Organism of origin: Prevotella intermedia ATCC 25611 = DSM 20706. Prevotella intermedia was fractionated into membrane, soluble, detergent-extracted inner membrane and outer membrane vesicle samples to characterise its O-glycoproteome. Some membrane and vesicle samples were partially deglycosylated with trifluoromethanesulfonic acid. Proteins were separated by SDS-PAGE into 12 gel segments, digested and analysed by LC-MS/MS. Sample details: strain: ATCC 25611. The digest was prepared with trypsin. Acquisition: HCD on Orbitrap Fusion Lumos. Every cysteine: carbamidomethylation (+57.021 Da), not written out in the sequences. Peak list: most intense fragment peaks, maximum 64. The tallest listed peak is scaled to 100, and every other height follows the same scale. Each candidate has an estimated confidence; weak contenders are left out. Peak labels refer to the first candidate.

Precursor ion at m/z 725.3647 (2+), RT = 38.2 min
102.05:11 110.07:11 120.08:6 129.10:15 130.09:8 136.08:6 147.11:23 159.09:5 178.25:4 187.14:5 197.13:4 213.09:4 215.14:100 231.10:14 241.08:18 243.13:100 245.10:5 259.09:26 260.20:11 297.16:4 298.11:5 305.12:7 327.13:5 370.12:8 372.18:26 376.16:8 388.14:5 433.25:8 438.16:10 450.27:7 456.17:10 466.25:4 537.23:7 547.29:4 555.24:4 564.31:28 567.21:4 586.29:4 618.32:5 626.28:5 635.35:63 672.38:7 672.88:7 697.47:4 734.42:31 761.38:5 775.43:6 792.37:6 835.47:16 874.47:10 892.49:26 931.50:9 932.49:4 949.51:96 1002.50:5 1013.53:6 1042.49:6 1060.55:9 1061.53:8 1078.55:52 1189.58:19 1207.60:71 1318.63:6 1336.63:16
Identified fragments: 147.11 [y1], 260.20 [y2], 450.27 [y3], 564.31 [y4], 635.35 [y5], 734.42 [y6], 835.47 [y7], 892.49 [y8], 949.51 [y9], 1078.55 [y10], 1207.60 [y11], 1336.63 [y12], 243.13 [b2], 372.18 [b3], 129.10 [y1-H2O], 130.09 [y1-NH3], 433.25 [y3-NH3], 547.29 [y4-NH3], 618.32 [y5-NH3], 874.47 [y8-H2O], 931.50 [y9-H2O], 932.49 [y9-NH3], 466.25 [y9-H2O++], 1060.55 [y10-H2O], 1061.53 [y10-NH3], 1189.58 [y11-H2O], 1318.63 [y12-H2O], 215.14 [a2], 231.10 [internal-EE-CO], 241.08 [internal-EE-H2O], 259.09 [internal-EE], 305.12 [internal-NW[Trp->Kynurenin]], 370.12 [internal-EEE-H2O], 376.16 [internal-ANW[Trp->Kynurenin]], 388.14 [internal-EEE], 102.05 [E immonium], 159.09 [W immonium]
Candidate peptides:
1. IEEEGGTVANW[Trp->Kynurenin]LK	90%
Mods: oxidation to kynurenine on W11; Molecular formula: C63H100N16O23; Theoretical neutral mass: 1448.7147 Da; Matched intensity: 85%; Backbone bonds with an ion: 12 of 12; Observed mass: 1448.715 Da